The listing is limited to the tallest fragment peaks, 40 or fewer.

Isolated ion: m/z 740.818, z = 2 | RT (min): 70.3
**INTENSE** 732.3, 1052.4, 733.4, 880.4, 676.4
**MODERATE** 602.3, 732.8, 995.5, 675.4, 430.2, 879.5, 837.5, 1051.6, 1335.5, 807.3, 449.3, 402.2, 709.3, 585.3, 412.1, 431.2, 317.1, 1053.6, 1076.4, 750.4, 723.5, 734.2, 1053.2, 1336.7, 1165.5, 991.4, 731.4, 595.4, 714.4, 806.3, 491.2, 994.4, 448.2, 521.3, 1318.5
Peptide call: SGGDLGDFGPGDMQK
Conf.: confident, 99%
Elemental formula: C61H93N17O24S; Theoretical neutral mass: 1479.6300 Da; Share of listed intensity explained: 36%; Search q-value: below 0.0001; Species: Prymnesium parvum; Order taken from the database: S1-D4, P10-G11, D12-K15
Peaks accounted for: {"521.3": "y4", "675.4": "y6", "732.3": "y7", "879.5": "y8", "994.4": "y9", "1051.6": "y10", "317.1": "b4", "430.2": "b5", "602.3": "b7", "806.3": "b9", "714.4": "y7-H2O", "412.1": "b5-H2O", "731.4": "b8-H2O", "402.2": "a5"}

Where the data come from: Sampled organism(s): Prymnesium parvum. Experimental condition: strain: 12B1; material: lyophilized cell pellet; extract: tryptic peptides (urea/SDS lysate). Enzyme used for proteolysis: trypsin. Data were collected with CID fragmentation on Orbitrap Fusion. Low-resolution MS/MS; allow 0.5 m/z on fragment masses.